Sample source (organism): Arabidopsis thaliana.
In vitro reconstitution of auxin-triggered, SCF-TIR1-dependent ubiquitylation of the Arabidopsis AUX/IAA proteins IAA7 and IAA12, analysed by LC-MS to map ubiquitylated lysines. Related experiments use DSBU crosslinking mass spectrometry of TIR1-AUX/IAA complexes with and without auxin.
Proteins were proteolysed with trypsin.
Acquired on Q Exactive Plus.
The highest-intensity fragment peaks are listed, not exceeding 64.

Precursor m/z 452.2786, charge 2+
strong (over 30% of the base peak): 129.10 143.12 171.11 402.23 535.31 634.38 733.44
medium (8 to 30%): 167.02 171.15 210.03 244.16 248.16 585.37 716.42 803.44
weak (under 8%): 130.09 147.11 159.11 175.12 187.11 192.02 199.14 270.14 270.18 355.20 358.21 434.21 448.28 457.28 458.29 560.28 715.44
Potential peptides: {"AVVVSSLTK": "near certain"}
Modified residues: none; Monoisotopic mass: 902.5437 Da; Backbone bonds with an ion: 6 of 8; Observed mass: 902.543 Da; Specificity: one end was not made by the enzyme
Interpreted peaks: y1-18 = 129.10, y1-17 = 130.09, a2 = 143.12, y1 = 147.11, int VS-28 = 159.11, b2 = 171.11, int VV-28 = 171.15, int VS = 187.11, int VV = 199.14, y2 = 248.16, b3 = 270.18, y4 = 448.28, y5 = 535.31, y6 = 634.38, y7-18 = 715.44, y7-17 = 716.42, y7 = 733.44